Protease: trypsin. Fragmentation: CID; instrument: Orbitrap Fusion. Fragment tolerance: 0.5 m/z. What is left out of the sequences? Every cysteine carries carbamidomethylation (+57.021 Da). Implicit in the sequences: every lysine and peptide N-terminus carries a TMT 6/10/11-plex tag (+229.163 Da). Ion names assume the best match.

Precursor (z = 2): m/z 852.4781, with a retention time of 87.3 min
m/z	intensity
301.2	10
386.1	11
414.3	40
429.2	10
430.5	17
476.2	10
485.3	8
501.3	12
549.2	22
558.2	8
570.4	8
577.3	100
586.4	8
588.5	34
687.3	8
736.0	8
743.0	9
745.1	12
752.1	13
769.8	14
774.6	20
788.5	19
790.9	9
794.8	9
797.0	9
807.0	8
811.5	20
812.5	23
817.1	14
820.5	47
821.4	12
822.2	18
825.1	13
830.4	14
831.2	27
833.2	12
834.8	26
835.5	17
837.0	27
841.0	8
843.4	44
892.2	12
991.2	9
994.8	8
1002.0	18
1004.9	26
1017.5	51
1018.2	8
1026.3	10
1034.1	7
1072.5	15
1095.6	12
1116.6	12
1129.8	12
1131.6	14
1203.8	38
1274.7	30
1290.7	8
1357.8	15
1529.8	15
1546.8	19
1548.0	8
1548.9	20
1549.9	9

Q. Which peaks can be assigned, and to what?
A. y9 1017.5, prec-18(2+) 843.4, y11 1203.8, b4 588.5, y12 1274.7, b6 774.6, b2 430.5, b13 1529.8, b11 1357.8, b3 501.3, b9 1129.8, y10 1116.6, y4 476.2, b4-18 570.4, y5-17 558.2, b5 687.3

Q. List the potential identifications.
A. SLASVSVQQVEATR
Confidence: almost certain
Not ruled out: none

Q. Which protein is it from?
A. Uncharacterized protein (PAPYR_3330, A0ABQ8URI2), residues 241 to 254.

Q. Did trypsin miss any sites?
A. None were missed.